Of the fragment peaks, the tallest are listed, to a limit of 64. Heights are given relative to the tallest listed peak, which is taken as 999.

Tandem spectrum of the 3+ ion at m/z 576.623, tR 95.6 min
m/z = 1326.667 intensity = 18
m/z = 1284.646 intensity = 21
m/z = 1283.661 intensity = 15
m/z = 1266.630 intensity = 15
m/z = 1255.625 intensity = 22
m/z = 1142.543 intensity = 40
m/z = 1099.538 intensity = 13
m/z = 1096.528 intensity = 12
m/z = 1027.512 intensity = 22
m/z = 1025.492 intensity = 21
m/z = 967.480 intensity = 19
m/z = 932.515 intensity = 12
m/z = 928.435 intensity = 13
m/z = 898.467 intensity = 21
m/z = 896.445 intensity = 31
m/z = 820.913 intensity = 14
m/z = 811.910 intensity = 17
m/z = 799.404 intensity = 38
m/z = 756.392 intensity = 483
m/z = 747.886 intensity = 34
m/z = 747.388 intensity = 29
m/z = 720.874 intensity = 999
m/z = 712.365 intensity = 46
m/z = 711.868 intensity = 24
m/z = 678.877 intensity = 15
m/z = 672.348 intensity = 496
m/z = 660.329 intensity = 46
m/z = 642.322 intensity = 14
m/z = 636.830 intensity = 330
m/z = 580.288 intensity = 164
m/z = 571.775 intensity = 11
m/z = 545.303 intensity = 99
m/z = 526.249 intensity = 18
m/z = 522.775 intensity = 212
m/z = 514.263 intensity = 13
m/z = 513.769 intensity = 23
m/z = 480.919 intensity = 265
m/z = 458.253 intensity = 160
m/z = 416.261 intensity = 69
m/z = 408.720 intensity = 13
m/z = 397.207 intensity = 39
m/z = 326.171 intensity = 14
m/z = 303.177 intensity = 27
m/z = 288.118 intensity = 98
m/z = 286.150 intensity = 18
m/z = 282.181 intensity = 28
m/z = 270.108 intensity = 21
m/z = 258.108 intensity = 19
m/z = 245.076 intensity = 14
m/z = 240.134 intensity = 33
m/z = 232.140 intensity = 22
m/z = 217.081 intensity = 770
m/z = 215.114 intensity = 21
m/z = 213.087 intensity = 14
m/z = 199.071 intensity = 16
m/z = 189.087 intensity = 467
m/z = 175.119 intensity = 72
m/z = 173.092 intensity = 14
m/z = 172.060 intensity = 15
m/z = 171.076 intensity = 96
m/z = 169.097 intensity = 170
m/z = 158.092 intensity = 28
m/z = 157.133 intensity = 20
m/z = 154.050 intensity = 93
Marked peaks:
  175.119 y1 +R
  232.140 y2 +G
  303.177 y3 +A
  416.261 y4 +L
  545.303 y5 +E
  660.329 y6 +D
  408.720 y7^2 +R
  458.253 y8^2 +V
  522.775 y9^2 +E
  580.288 y10^2 +D
  636.830 y11^2 +L
  672.348 y12^2 +A
  720.874 y13^2 +P
  480.919 y13^3
  756.392 y14^2 +A
  820.913 y15^2 +E
  217.081 b2 +SE
  288.118 b3 +A
  158.092 y1-NH3
  215.114 y2-NH3
  286.150 y3-NH3
  642.322 y6-H2O
  799.404 y7-NH3
  898.467 y8-NH3
  1027.512 y9-NH3
  513.769 y9-H2O^2
  514.263 y9-NH3^2
  1142.543 y10-NH3
  571.775 y10-NH3^2
  1255.625 y11-NH3
  1326.667 y12-NH3
  711.868 y13-H2O^2
  712.365 y13-NH3^2
  747.388 y14-H2O^2
  747.886 y14-NH3^2
  811.910 y15-H2O^2
  199.071 b2-H2O
  270.108 b3-H2O
  189.087 a2
  169.097 int(AP)
  240.134 int(APA)
  245.076 int(DE)
  282.181 int(PAL)
  397.207 int(PALD)
  526.249 int(PALDE)
Best hit: SEAPALDEVRDELAGR
Conf.: almost certain
Other contenders: none in contention
Modified residues: none; Chemical formula: C71H118N22O28; Monoisotopic mass: 1726.8486 Da; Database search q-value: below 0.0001; Source protein: Parvulin-like PPIase (SPO0058, Q5LWL7); Position in protein: 221-236; Organism: Ruegeria pomeroyi; Measured neutral mass: 1726.847 Da

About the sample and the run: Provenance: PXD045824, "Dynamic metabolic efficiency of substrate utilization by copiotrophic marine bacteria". Species listed for the study: Alteromonas macleodii and Ruegeria pomeroyi DSS-3. Recorded for this sample: strain: DSS-3; material: cells; medium: acetate. For digestion, trypsin was used. Instrument used: Orbitrap Fusion.